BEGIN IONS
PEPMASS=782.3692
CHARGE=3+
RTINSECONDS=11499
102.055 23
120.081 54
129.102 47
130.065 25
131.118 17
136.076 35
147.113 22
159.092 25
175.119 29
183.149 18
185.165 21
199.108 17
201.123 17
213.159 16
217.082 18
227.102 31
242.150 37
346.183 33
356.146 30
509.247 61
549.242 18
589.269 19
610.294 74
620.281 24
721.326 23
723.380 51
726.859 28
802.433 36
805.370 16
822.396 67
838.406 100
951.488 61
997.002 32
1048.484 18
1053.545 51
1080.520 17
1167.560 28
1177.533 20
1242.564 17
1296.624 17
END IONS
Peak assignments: 102.055: imm(E) | 120.081: imm(F) | 136.076: imm(Y) | 175.119: y1 | 199.108: internal PE-28 | 217.082: internal ES | 227.102: internal PE | 346.183: y3 | 356.146: internal PEE | 509.247: y4 | 589.269: b10^2 | 610.294: y5 | 723.380: y6 | 805.370: b7-17 | 822.396: b7 | 838.406: y7 | 951.488: y8 | 1048.484: b9 | 1080.520: y9 | 1167.560: y10 | 1177.533: b10
Sequences that fit:
- KPGMFFNPEESELDLTYGNR picked at isotope +1 (confidence 0.90)
Modifications: none
Theoretical neutral mass: 2343.0841 Da
From protein: Glucose-6-phosphate 1-dehydrogenase (G6PD, P11413)
Measured neutral mass: 2344.086 Da (M+1 peak)

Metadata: Biological source: Homo sapiens. The proteins had been digested by trypsin. The fragments were produced by HCD.